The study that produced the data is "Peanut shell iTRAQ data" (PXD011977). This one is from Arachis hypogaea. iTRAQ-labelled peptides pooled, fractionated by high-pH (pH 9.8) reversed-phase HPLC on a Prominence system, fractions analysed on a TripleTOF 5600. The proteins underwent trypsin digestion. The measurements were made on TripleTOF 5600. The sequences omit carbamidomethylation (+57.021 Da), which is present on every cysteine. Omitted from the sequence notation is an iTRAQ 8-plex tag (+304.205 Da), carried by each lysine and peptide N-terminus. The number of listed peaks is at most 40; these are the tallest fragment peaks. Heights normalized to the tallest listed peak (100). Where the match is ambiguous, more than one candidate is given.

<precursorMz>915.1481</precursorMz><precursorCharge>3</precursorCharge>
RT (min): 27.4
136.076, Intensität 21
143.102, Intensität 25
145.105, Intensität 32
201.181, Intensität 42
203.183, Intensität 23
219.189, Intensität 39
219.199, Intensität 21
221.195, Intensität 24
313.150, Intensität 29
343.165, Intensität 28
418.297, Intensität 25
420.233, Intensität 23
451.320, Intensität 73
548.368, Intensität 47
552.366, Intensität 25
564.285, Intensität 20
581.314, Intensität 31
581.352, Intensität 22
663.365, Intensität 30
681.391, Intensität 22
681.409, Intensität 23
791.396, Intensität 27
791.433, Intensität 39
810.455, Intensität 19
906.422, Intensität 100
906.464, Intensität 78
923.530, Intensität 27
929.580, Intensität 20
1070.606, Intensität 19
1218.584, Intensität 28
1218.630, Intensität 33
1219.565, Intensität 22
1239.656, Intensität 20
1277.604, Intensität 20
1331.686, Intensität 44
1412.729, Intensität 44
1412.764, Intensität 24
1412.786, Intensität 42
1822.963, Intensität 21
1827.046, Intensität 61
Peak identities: 451.320 y1 | 552.366 y2 | 681.409 y3 | 810.455 y4 | 923.530 y5 | 1070.606 y6 | 1412.764 y10 | 420.233 b1 | 564.285 b3 | 663.365 b4 | 791.433 b5 | 906.464 b6 | 1218.584 b9 | 1331.686 b10 | 313.150 int PSQ | 343.165 int VQD
Peptide: DGSVQDPSQIPSASFLEETK
Match probability: 99%
Precursor error: +1.9 ppm
Intensity explained: 40%
Cleavages seen: 13 of 19
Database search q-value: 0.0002
Source protein: Glycosyltransferase (Ahy_B09g099970, A0A444XVB2)
Stretches of unproven order: G2-S3, P7-Q9, P11-S14